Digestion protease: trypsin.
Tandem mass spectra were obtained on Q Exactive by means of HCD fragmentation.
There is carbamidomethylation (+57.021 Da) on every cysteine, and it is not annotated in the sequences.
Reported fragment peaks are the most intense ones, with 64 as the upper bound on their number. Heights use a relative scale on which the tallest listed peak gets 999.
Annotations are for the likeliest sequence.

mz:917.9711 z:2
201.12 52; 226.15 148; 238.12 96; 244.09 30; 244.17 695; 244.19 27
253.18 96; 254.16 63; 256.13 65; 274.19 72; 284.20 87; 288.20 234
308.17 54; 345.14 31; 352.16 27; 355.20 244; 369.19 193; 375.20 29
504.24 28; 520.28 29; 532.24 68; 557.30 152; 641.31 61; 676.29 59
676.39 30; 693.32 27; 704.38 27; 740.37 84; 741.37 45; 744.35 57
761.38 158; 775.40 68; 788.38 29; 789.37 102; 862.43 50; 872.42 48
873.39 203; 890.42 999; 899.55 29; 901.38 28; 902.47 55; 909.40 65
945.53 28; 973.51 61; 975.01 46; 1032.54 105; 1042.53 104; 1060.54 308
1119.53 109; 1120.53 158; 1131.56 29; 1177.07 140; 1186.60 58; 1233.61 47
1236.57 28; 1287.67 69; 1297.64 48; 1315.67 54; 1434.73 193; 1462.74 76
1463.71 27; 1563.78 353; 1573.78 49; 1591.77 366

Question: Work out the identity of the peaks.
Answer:
mz,ion
226.15,y2-H2O
238.12,int. ASP-H2O
244.17,y2
256.13,int. ASP
355.20,y3-H2O
520.28,y4
532.24,int. PGTFE
557.30,b5
704.38,b6
775.40,y7
862.43,y8
902.47,b8
973.51,b9
1032.54,a10
1042.53,b10-H2O
1060.54,b10
1131.56,y11
1287.67,a13
1297.64,b13-H2O
1315.67,b13
1434.73,y13
1462.74,b14
1563.78,a15
1573.78,b15-H2O
1591.77,b15

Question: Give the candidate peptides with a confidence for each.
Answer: ESALRFPTASPGTFEPK
Conf.: 99%
Alternatives: none
Apparently also in the isolation window: VAHFDAVNETTVTQDPISEQMVCR [z=3] - b3 308.17, b6 641.31, y5 693.32, b7 740.37, y9 1119.53